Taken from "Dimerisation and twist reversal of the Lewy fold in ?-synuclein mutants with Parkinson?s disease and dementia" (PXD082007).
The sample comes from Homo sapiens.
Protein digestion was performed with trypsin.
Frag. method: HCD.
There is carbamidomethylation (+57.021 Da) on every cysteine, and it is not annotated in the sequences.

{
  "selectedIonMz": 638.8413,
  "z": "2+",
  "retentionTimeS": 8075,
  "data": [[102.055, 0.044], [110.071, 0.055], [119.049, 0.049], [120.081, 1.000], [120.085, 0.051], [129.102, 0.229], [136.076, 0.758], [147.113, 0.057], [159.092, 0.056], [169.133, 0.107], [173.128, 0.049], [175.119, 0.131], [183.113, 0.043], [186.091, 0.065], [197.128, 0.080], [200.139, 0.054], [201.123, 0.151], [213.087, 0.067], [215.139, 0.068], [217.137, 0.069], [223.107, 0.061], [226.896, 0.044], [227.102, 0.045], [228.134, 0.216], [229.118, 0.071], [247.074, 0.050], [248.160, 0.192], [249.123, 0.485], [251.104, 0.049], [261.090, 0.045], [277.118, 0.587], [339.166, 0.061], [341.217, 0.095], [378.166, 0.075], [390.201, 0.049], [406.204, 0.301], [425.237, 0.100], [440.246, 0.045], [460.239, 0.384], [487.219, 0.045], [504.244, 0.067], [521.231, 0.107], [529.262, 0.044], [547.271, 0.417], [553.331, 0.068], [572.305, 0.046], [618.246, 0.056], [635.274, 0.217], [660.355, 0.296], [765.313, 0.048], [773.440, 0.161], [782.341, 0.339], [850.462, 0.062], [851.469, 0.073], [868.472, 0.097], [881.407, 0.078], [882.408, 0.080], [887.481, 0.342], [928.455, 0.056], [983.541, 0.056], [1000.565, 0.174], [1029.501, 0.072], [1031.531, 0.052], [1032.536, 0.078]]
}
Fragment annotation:
ion	m/z
immonium F	120.081
b(2)	277.118
a(2)	249.123
y(5)	547.271
y(4)	460.239
y(8)	887.481
y(6)	660.355
y(1)-H2O	129.102
int IN	228.134
y(2)	248.160
y(9)	1000.565
y(7)	773.440
int IS	201.123
int INL	341.217
b(4)	504.244
int PD	213.087
y(1)	147.113
y(9)-NH3	983.541
int IN-CO	200.139
int IS-CO	173.128
b(3)	390.201
b(4)-NH3	487.219
immonium E	102.055
y(5)-H2O	529.262
int IS-H2O	183.113
Proposed peptides:
1. FEINLISPDTK - secure
Modified residues: none | Species: Homo sapiens | Observed mass: 1275.668 Da